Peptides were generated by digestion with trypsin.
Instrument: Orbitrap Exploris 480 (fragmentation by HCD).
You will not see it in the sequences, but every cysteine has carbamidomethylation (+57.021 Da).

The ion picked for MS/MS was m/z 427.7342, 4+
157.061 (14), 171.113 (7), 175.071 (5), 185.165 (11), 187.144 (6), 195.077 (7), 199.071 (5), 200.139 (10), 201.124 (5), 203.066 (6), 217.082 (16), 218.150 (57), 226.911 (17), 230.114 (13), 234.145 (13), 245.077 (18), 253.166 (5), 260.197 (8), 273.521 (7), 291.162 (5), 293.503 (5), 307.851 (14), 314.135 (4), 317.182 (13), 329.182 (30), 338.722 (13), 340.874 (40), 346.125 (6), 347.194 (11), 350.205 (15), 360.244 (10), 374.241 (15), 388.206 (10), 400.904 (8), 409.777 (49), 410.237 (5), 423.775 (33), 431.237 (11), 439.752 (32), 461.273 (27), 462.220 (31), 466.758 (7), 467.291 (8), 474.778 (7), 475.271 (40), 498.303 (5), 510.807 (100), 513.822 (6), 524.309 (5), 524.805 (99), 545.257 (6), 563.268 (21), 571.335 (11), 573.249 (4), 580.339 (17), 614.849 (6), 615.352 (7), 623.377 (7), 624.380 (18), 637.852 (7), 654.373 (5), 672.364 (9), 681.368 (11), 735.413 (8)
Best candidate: SDLRHLRAVPTDEAK - near certain
Modified residues: none | Error: +0.8 ppm | Intensity explained: 48% | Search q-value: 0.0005 | Observed mass: 1706.908 Da | Order not shown by the fragments: S1-D2, L3-R7, A14-K15
Peak annotations:
524.805	b9++
218.150	y2+
475.271	b8++
439.752	b7++
462.220	y4+
329.182	y3-H2O+
563.268	y5+
245.077	internal-DE
217.082	internal-TD
350.205	b9+++
317.182	b8+++
681.368	b12++
347.194	y3+
431.237	b7-NH3++
200.139	y2-H2O+
672.364	b12-H2O++
171.113	internal-AV
466.758	b8-NH3++
615.352	b11-H2O++ iso1
346.125	internal-TDE
614.849	b11-H2O++
203.066	b2+
545.257	y5-H2O+
175.071	a2+
201.124	y2-NH3+
293.503	b7+++
199.071	internal-TD-H2O
314.135	internal-PTD